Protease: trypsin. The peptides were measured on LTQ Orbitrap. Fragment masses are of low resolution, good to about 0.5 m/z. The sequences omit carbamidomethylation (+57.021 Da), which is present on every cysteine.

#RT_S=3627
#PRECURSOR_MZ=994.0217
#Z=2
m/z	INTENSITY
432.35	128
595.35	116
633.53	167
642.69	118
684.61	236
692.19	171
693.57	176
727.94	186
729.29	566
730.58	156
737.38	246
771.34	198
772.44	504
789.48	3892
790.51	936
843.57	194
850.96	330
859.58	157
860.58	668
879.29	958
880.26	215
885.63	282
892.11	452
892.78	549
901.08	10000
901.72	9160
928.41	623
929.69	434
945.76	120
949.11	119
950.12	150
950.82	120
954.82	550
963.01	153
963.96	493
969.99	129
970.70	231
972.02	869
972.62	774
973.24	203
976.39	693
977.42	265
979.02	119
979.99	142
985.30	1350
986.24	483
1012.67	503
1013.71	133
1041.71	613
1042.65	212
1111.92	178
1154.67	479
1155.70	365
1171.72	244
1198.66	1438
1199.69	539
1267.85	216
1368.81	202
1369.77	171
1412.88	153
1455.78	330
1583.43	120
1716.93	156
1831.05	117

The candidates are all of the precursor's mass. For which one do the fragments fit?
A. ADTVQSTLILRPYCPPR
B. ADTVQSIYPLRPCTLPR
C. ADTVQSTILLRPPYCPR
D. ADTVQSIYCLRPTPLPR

Choice C (ADTVQSTILLRPPYCPR). Matched ions (b and y): 12 for A, 5 for B, 14 for C and 5 for D.

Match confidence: confident, 99%
Peak annotations:
595.35	y(4)
684.61	y(11)-H2O++
772.44	y(6)-NH3
789.48	y(6)
790.51	y(6) M+1
892.11	y(15)-H2O++
901.08	y(15)++
928.41	y(7)-NH3
929.69	b(9)
985.30	precursor-H2O++
1041.71	y(8)-NH3
1154.67	y(9)-NH3
1155.70	y(9)-NH3 M+1
1171.72	y(9)
1198.66	b(11)
1199.69	b(11) M+1
1368.81	y(11)-NH3
1369.77	y(11)-NH3 M+1
1455.78	y(12)-NH3